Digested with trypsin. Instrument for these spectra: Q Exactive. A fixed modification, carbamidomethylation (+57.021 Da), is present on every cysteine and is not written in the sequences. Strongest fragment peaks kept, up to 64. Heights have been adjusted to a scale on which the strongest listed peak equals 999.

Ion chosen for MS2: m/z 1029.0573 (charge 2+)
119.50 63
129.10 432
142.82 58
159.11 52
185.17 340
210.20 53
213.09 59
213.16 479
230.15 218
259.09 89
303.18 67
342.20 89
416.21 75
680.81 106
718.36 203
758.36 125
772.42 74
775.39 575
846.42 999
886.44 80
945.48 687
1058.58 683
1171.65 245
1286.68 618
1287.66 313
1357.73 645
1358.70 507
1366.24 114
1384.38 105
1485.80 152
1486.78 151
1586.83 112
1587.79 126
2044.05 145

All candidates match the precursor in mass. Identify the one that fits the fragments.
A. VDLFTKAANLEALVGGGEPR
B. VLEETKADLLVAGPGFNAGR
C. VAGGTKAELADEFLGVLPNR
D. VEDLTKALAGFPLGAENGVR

Option B, VLEETKADLLVAGPGFNAGR.

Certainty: very high, 99%
Interpreted peaks:
a2	185.17
b2	213.16
TK internal	230.15
EE internal	259.09
y3	303.18
b3	342.20
TKAD internal	416.21
y7	718.36
y8-NH3	758.36
y8	775.39
y9	846.42
b8	886.44
y10	945.48
y11	1058.58
y12	1171.65
y13	1286.68
y14	1357.73
y15	1485.80